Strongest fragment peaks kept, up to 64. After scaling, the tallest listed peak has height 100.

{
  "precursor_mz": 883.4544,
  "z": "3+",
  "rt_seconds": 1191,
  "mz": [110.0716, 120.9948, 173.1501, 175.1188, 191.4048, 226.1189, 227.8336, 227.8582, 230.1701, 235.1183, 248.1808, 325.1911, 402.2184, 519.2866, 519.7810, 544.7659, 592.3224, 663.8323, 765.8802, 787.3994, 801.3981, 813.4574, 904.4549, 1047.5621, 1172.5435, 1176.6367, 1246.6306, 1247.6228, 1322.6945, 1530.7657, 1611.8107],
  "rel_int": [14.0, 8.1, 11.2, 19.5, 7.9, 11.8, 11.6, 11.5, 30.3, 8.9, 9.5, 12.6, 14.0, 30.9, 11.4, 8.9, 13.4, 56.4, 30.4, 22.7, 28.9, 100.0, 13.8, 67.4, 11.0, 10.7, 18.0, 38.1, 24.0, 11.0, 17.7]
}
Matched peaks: [(175.1188, "y1 +R"), (813.4574, "y7"), (1047.5621, "y9 +PH"), (1322.6945, "y12 +FGA"), (402.2184, "b2 +[TMT6plex]-GD"), (519.2866, "b5^2 +YK[TMT6plex]D"), (663.8323, "b8^2 +SSD"), (765.8802, "b10^2 +FG"), (801.3981, "b11^2 +A"), (226.1189, "internal PQ"), (235.1183, "internal PH"), (110.0716, "immonium H"), (230.1701, "cleaved tag")]
Call: [TMT6plex]-GDYK[TMT6plex]DSSDFGAPHPQVQSVR
Confidence in the match: 0.90
Modifications: a TMT 6/10/11-plex tag on the N-terminus and a TMT 6/10/11-plex tag on K4 | Calculated monoisotopic mass: 2647.3396 Da | Error: +0.7 ppm | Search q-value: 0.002 | Protein match: Beta-crystallin B2 (CRYBB2, P43320) | Location: 169-188 | Taxon: Homo sapiens | Neutral mass: 2647.341 Da | Order not fixed by the main ion series: G1-D2, Y3-D5, S6-D8, F9-G10, P12-H13, P14-V19

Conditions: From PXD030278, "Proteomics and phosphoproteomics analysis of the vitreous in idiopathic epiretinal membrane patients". Sample: Homo sapiens. Vitreous lysed with protease and phosphatase inhibitors, acetone-precipitated, trypsin-digested, TMT-labelled, high-pH RP fractionated into 9 fractions, IMAC phosphopeptide enrichment; nanoLC-MS/MS on Orbitrap Exploris 480 with FAIMS, DDA HCD. Proteins were subjected to digestion with trypsin. The instrument was Orbitrap Exploris 480, and the fragmentation method was HCD.